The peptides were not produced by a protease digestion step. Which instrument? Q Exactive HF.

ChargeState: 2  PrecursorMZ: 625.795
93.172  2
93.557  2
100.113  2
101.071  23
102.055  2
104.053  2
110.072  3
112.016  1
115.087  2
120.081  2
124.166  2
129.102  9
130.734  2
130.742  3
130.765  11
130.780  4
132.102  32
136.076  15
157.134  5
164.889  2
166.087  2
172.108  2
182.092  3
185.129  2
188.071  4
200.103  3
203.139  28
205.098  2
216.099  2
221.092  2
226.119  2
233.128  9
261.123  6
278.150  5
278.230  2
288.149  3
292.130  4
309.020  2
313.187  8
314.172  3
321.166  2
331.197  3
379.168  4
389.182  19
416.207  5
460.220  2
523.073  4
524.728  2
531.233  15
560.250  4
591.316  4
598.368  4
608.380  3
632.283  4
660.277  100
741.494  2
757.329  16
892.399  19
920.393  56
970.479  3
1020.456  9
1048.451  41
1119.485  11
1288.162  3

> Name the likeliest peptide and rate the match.
RMQDEPYQAL
ID confidence: high

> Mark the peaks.
y_1 (132.102) | y_2 (203.139) | y_3 (331.197) | y_5 (591.316) | b_2 (288.149) | b_3 (416.207) | b_4 (531.233) | b_5 (660.277) | b_6 (757.329) | b_6++ (379.168) | b_7 (920.393) | b_8 (1048.451) | b_8++ (524.728) | b_9 (1119.485) | b_9++ (560.250) | y_2-H2O (185.129) | y_3-H2O (313.187) | y_3-NH3 (314.172) | a_5 (632.283) | a_7 (892.399) | a_8 (1020.456) | QA-CO internal (172.108) | QA internal (200.103) | PY-CO internal (233.128) | PY internal (261.123) | YQ internal (292.130) | PYQ internal (389.182) | PYQA internal (460.220) | imm(Q) (101.071) | imm(E) (102.055) | imm(M) (104.053) | imm(Y) (136.076)